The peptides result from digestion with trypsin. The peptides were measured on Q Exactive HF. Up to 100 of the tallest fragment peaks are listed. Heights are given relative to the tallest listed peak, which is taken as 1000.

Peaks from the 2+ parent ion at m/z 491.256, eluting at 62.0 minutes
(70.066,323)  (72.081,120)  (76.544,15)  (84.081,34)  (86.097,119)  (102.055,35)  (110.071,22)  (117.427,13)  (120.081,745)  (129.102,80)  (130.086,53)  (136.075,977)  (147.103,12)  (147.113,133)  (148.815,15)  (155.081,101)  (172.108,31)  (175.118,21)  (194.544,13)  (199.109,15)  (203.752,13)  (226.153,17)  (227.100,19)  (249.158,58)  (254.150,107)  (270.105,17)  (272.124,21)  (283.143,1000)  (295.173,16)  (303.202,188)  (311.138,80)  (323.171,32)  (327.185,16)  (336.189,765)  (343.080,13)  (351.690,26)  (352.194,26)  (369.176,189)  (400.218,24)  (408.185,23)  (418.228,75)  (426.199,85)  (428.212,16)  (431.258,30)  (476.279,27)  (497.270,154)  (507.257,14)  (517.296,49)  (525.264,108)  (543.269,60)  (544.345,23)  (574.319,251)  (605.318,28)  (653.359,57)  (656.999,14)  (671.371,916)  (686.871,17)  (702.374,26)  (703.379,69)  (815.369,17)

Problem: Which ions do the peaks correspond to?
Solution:
  70.07 imm(P)
  72.08 imm(V)
  84.08 imm(K-NH3)
  120.08 imm(F)
  129.10 y1-H2O
  130.09 y1-NH3
  136.08 imm(Y)
  147.11 y1
  155.08 int(PG)
  254.15 int(PGV)
  272.12 int(GVD)
  283.14 a2
  303.20 y3
  311.14 b2
  327.19 y7-H2O^2
  336.19 y7^2
  369.18 int(PGVD)
  400.22 y4-H2O
  418.23 y4
  426.20 int(PGVDG)
  517.30 y5
  525.26 int(PGVDGV)
  574.32 y6
  653.36 y7-H2O
  671.37 y7

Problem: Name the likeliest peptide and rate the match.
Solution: FYPGVDGVK (confidence 0.99)

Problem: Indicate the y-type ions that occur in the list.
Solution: y1, y3, y4, y5, y6 and y7.

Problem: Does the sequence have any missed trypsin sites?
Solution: There are none.